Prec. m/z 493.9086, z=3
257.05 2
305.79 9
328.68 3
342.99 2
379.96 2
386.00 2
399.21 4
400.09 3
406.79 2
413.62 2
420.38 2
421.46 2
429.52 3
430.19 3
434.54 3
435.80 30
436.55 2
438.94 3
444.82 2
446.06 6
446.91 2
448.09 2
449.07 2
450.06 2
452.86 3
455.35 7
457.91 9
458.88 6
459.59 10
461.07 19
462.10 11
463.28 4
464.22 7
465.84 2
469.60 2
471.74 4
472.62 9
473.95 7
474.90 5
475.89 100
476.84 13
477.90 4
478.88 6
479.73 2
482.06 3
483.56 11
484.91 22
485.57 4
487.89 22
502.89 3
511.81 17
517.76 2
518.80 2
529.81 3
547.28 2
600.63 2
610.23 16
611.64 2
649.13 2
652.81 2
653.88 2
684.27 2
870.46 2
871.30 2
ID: [+229.1629]-SETHADPHNSR
Probability: 95%
Modifications: a TMT 6/10/11-plex tag on the N-terminus
Elemental formula: C57[13C]4H95N20[15N]O22
Precursor error: -1.7 ppm
Explained intensity: 18%
Observed mass: 1478.704 Da
Fragment annotation: 610.23 y5; 305.79 y5^2; 517.76 y9^2; 870.46 b6; 435.80 b6^2; 487.89 precursor-H2O^3

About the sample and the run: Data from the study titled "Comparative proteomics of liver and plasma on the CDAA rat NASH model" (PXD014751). Organism: Rattus norvegicus. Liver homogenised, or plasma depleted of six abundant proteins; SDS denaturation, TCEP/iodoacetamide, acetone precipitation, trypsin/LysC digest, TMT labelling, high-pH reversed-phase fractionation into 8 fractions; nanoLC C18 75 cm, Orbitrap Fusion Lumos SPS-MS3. Experimental condition: strain: Han Wistar (RjHan:WI); time: 12 weeks on diet; diet: CDAA and CSAA animals mixed in one TMT plex. Protein digestion was performed with trypsin. Precursors were fragmented using CID; instrument: Orbitrap Fusion Lumos. Fragment m/z values are accurate only to about 0.5.